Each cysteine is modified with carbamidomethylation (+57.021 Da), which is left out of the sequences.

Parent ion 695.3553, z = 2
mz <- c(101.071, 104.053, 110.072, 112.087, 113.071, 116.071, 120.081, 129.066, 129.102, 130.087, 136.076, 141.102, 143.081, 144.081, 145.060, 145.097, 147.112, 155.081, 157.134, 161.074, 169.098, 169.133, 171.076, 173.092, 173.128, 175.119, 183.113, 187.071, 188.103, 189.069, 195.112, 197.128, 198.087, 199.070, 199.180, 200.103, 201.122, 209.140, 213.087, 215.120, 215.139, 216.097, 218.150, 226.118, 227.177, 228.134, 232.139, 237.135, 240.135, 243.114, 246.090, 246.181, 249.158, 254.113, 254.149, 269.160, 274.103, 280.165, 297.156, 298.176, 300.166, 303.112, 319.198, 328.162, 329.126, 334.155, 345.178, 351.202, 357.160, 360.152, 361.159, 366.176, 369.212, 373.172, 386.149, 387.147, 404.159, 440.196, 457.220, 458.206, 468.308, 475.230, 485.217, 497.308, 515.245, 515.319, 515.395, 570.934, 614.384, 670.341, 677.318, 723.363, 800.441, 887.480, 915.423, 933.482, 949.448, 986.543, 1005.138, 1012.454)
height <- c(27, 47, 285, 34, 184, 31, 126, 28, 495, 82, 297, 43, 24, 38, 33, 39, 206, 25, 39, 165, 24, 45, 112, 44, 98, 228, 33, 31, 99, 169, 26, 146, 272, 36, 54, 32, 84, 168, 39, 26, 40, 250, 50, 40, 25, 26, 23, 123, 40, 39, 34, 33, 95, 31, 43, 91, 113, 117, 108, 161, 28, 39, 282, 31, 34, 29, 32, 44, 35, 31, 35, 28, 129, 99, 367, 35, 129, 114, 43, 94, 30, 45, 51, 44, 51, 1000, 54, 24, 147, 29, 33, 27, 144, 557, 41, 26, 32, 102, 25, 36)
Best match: GMNTVSGEVPVTAK
Assignment confidence: 99%
Modifications: none | Elemental formula: C58H100N16O21S | Calculated mass: 1388.6970 Da | Error: -0.7 ppm | From protein: tRNA-dihydrouridine(47) synthase [NAD(P)(+)] (dus-3, Q7SG01) | Location: 466-479 | Organism: Neurospora crassa
Fragment assignments: 104.053: imm. M, 129.102: y1-H2O, 130.087: y1-NH3, 147.112: y1, 161.074: a2, 189.069: b2, 201.122: y2-NH3, 218.150: y2, 274.103: internal SGE, 280.165: internal PVT-H2O, 298.176: internal PVT, 303.112: b3, 319.198: y3, 345.178: internal TVSG, 369.212: internal PVTA, 373.172: internal VSGE, 386.149: b4-H2O, 404.159: b4, 485.217: b5-H2O, 497.308: y5-H2O, 515.319: y5, 614.384: y6, 800.441: y8, 887.480: y9, 986.543: y10

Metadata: Origin (species): Neurospora crassa. Sample conditions: strain: FGSC 2489; genotype: wild type; medium: Vogel's salts, pre-grown on 2% sucrose; treatment: glucomannodextrins; dose: 2 mM; time: 2 minute. The digest was prepared with trypsin. Data acquired on Q Exactive.